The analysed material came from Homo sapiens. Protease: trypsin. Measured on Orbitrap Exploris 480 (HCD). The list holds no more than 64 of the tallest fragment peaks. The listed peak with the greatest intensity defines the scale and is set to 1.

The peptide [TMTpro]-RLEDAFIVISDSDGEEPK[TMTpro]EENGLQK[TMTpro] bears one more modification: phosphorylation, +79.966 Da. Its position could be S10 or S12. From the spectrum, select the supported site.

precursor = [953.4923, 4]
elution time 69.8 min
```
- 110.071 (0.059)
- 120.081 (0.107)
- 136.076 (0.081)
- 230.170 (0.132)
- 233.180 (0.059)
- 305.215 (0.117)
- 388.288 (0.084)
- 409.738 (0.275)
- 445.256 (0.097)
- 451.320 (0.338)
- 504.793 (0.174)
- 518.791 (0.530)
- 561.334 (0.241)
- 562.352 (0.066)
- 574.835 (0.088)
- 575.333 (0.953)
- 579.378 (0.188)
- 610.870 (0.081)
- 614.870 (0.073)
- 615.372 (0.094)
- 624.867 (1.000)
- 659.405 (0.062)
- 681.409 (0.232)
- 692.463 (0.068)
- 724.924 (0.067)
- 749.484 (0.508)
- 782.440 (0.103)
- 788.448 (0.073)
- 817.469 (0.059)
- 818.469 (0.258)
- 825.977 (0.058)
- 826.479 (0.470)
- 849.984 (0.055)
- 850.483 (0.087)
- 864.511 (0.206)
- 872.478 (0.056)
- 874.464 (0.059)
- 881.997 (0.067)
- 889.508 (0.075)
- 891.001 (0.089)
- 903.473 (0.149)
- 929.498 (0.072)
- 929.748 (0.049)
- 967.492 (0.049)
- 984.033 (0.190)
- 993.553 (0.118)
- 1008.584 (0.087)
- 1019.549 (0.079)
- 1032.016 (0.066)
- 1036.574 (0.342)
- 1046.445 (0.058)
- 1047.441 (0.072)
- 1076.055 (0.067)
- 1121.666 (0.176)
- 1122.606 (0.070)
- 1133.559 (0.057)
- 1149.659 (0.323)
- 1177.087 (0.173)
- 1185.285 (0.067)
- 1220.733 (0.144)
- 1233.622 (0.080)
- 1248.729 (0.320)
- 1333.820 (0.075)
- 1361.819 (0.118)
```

It is on S12, making the peptide [TMTpro]-RLEDAFIVISDS[Phospho]DGEEPK[TMTpro]EENGLQK[TMTpro]. The signal assigned to b10++ at 724.924 and b11++ at 782.440 is compatible with S12 and not with S10.

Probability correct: 0.98
Assigned peaks:
120.081: imm. F
305.215: tag ion
409.738: b4++
445.256: b5++
451.320: y1+
518.791: b6++
562.352: y2-NH3+
575.333: b7++
579.378: y2+
624.867: b8++
659.405: int EPK[TMTpro]
681.409: b9++
692.463: y3+
724.924: b10++
749.484: y4+
782.440: b11++
788.448: int EEPK[TMTpro]
817.469: y9-NH3++
818.469: b4+
872.478: b5-NH3+
874.464: b13-H3PO4++
881.997: y10-NH3++
889.508: b5+
967.492: b15-H3PO4++
1008.584: a6+
1019.549: b6-NH3+
1032.016: b16-H3PO4++
1036.574: b6+
1121.666: a7+
1149.659: b7+
1220.733: a8+
1248.729: b8+
1333.820: a9+
1361.819: b9+